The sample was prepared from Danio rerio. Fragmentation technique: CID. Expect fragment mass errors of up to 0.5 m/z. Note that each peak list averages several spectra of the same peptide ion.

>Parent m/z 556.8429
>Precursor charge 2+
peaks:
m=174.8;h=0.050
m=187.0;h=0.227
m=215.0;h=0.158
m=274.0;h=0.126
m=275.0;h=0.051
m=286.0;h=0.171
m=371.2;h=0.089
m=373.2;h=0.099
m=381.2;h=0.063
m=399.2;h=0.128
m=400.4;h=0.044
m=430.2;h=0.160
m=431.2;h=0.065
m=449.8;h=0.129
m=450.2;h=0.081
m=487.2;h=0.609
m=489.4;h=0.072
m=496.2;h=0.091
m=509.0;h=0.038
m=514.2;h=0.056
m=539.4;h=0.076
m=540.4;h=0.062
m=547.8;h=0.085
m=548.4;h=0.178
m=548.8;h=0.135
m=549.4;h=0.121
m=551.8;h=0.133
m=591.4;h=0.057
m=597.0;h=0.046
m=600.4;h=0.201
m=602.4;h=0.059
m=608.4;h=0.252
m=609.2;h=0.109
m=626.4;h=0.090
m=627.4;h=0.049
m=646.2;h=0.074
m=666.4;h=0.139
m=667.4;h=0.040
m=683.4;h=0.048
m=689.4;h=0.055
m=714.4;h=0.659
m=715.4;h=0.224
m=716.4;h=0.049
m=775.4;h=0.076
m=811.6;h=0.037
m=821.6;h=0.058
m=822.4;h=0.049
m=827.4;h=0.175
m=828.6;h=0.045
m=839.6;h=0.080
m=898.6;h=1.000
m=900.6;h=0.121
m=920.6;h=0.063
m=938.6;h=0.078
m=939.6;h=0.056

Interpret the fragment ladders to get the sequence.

A neutral mass of 1111.671 Da follows from the precursor at m/z 556.8429 with charge 2+.

y series, read from the C-terminus, starting from water plus a proton (19.018):
y2 274.0: +255.0 = a gap (could be R + V, in either order)
y3 373.2: +99.2 = V
y4 430.2: +57.0 = G
y5 487.2: +57.0 = G
y6 600.4: +113.2 = L/I
y7 714.4: +114.0 = N
y8 827.4: +113.0 = L/I
y9 898.6: +71.2 = A
Final y -> MH+: 214.1 = a gap (could be D + V, or L/I + T, in either order)

The b-ion series, read from the N-terminus, with a start of 1.007 (one proton):
b2 215.0: +214.0 = a gap (could be D + V, or L/I + T, in either order)
b3 286.0: +71.0 = A
b4 399.2: +113.2 = L/I
b6 626.4: +227.2 = a gap (could be A + R, or K/Q + V, or L/I + N, in either order)
b7 683.4: +57.0 = G
b? 839.6: +156.2 = a gap (could be R, or G + V, in either order)
b? 938.6: +99.0 = V
From the last b ion to the whole peptide (MH+ - H2O): 156.1 = R

Result: [214.0]ALNLGGVVR, incomplete where a mass is shown. I and L are not distinguished.

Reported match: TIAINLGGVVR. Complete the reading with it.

Gap 214.0 -> TI (214.132)
Total: 1111.671 Da calculated, 1111.671 Da from the precursor.

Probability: 99%
Fragment assignments: 274.0: y2, 373.2: y3, 430.2: y4, 487.2: y5, 600.4: y6, 714.4: y7, 827.4: y8, 898.6: y9, 449.8: y9(2+), 215.0: b2, 286.0: b3, 399.2: b4, 626.4: b6, 683.4: b7, 839.6: b9, 938.6: b10, 381.2: b4-18, 496.2: b5-17, 608.4: b6-18, 666.4: b7-17, 920.6: b10-18, 187.0: a2, 371.2: a4, 547.8: prec-18(2+), 400.4: b4 13C, 431.2: y4 13C, 627.4: b6 13C, 667.4: b7-17 13C, 715.4: y7 13C, 828.6: y8 13C, 939.6: b10 13C